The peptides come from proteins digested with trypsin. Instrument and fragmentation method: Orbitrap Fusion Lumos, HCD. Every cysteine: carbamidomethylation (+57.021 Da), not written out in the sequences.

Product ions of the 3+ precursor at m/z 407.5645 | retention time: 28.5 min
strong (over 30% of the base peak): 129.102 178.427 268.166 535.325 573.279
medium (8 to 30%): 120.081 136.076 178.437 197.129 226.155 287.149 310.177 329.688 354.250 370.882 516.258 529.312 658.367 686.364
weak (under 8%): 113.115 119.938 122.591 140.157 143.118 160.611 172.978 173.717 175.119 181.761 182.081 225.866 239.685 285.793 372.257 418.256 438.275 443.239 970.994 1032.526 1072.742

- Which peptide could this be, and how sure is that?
  FRPDGLPKKY
Estimated probability: 0.99

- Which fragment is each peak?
  573.279 is b5, 535.325 is y4, 268.166 is y4^2, 136.076 is Imm-Y, 226.155 is int PK, 516.258 is b4, 310.177 is y2, 686.364 is b6, 120.081 is Imm-F, 354.250 is int PKK, 287.149 is b2-NH3, 658.367 is a6, 182.081 is y1, 438.275 is y3

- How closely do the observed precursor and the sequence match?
  Using the theoretical m/z of 407.5644, one obtains an error of +0.3 ppm.

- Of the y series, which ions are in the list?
  y1, y2, y3 and y4.

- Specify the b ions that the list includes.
  b4, b5 and b6.